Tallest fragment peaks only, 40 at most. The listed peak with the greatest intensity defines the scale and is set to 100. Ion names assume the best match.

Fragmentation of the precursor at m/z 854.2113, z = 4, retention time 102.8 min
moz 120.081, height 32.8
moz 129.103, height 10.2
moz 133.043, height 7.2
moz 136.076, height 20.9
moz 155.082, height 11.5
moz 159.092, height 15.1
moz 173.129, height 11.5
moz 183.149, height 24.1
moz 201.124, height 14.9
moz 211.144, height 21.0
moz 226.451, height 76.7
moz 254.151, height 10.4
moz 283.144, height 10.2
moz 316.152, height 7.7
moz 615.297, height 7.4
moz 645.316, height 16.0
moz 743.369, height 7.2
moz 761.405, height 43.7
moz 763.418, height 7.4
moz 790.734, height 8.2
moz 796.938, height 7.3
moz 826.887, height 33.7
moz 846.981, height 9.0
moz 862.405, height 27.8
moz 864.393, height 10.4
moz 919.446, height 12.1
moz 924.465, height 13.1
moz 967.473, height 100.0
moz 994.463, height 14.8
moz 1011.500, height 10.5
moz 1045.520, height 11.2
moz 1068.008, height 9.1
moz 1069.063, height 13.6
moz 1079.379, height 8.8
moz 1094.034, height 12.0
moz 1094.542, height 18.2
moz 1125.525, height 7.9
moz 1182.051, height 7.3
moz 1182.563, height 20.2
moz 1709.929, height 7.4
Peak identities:
761.405,y7
924.465,y8
1011.500,y9
1182.563,y11
201.124,b2
1709.929,b17
129.103,y1-H2O
994.463,y9-NH3
254.151,b3-H2O
796.938,b16-H2O^2
173.129,a2
615.297,internal PSETTV
136.076,imm. Y
Sequence: LSAEDLVLEGAGLRVSVPLIAQGNSYPSETTVK (0.60)
Measured neutral mass: 3412.816 Da

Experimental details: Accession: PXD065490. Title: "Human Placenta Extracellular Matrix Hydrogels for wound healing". Sample origin: Homo sapiens. Experimental condition: material: decellularized placental extracellular matrix. Proteins were cut into peptides with trypsin. Acquired on Orbitrap Exploris 480.